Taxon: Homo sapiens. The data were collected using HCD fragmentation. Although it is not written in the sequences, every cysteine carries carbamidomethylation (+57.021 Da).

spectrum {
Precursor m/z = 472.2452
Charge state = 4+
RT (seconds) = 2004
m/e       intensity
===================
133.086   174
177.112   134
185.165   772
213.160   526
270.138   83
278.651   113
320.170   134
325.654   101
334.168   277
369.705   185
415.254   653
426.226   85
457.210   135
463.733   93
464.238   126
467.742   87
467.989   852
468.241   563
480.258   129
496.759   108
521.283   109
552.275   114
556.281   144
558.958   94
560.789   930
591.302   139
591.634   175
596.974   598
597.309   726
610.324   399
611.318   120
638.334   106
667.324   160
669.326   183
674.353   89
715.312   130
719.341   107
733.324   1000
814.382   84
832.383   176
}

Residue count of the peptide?
16 residues in total.

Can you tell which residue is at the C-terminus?
R = arginine.

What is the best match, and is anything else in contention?
PNRGNQVQRPQMTFGR
Match confidence: confident

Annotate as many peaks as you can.
270.138: b5(2+), 325.654: b6-17(2+), 334.168: b6(2+), 467.742: parent-18(4+), 467.989: parent-17(4+), 468.241: parent-17(4+) isotope, 480.258: y4, 496.759: y8(2+), 552.275: b14(3+), 558.958: y14(3+), 560.789: y9(2+), 596.974: y15(3+), 597.309: y15(3+) isotope, 610.324: y10(2+), 638.334: b11(2+), 667.324: b6, 674.353: y11(2+)